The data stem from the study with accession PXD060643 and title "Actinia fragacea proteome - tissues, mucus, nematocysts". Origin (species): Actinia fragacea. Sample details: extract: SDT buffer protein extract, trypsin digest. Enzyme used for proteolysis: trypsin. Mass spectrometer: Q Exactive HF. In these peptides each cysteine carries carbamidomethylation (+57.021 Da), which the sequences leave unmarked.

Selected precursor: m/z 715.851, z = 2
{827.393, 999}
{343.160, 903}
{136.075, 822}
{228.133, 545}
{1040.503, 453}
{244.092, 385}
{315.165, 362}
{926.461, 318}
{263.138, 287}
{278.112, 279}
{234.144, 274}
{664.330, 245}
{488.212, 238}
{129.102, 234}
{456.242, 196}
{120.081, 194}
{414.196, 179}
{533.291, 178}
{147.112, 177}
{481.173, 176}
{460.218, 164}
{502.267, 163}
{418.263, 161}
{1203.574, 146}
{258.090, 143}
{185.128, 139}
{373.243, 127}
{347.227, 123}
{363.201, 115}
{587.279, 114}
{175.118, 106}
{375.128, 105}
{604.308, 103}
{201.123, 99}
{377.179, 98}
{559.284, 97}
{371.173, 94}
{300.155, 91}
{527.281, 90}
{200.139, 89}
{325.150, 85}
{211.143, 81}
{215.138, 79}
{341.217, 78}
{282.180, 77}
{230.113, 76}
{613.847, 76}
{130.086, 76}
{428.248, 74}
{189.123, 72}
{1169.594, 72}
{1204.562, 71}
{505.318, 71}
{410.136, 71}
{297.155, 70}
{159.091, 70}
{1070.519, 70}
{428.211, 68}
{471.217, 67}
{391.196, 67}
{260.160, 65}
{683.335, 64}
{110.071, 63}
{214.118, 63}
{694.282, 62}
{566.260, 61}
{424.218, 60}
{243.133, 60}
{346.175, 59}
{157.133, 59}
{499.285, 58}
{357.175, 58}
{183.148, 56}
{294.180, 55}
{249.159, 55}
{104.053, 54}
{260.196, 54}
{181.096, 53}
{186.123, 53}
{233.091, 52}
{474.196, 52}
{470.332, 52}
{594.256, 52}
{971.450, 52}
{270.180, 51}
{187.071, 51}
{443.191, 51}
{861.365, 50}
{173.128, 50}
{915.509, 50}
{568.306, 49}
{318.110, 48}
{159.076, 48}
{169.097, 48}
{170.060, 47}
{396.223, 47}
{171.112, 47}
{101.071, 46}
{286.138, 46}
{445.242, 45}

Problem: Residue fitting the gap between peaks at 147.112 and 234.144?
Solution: A residue mass of 87.032, that of serine (S), matches the observed gap of 87.032.

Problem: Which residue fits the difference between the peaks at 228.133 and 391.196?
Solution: It works out to 163.063, which fits tyrosine (Y) (residue mass 163.063).

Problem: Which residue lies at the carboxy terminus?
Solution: That is lysine (K).

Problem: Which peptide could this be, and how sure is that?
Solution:
#1 GGLYNVYMDAISK: 0.99

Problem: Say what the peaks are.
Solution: 147.112 is y1 +K, 234.144 is y2 +S, 347.227 is y3 +I, 418.263 is y4 +A, 533.291 is y5 +D, 664.330 is y6 +M, 827.393 is y7 +Y, 414.196 is y7^2, 926.461 is y8 +V, 1040.503 is y9 +N, 1203.574 is y10 +Y, 228.133 is b3 +GGL, 391.196 is b4 +Y, 604.308 is b6 +NV, 129.102 is y1-18, 130.086 is y1-17, 488.212 is b5-17, 587.279 is b6-17, 200.139 is a3, 363.201 is a4, 300.155 is internal DAI, 318.110 is internal MDA, 377.179 is internal YNV, 410.136 is internal YMD, 481.173 is internal YMDA, 104.053 is immonium M, 136.075 is immonium Y